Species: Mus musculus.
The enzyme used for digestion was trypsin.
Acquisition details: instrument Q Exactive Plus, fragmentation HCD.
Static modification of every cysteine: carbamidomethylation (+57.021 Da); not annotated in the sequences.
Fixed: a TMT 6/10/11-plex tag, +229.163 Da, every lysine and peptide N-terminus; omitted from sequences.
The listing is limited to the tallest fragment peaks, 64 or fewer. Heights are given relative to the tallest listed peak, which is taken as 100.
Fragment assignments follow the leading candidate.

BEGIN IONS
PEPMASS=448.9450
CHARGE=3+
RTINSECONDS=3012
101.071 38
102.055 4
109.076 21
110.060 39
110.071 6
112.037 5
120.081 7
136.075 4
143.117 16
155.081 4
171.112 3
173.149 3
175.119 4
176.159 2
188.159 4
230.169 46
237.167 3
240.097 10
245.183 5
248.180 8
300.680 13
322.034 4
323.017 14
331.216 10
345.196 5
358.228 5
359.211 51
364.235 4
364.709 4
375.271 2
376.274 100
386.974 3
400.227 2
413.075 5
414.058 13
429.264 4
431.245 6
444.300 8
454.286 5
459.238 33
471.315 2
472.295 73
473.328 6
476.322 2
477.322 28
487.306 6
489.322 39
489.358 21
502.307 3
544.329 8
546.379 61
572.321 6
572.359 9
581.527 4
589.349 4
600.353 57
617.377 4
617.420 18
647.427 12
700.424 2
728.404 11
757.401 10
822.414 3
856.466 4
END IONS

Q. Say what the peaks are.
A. 376.27 [y1], 489.36 [y2], 245.18 [y2^2], 546.38 [y3], 617.42 [y4], 359.21 [b1], 472.30 [b2], 600.35 [b3], 728.40 [b4], 856.47 [b6], 454.29 [b2-H2O], 331.22 [a1], 444.30 [a2], 572.36 [a3], 143.12 [internal-GL-CO], 171.11 [internal-GL], 101.07 [Imm-Q], 102.06 [Imm-E], 230.17 [intact tag]

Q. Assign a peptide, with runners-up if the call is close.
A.
1. ELQQAGLK (99%)

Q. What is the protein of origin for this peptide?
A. Nuclear mitotic apparatus protein 1 (Numa1, E9Q7G0), residues 1640 to 1647.

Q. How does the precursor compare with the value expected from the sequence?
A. The theoretical m/z is 448.9466, which gives an error of -3.5 ppm.

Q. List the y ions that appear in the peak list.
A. y1, y2, y3 and y4.

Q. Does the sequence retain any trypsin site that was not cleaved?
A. None present.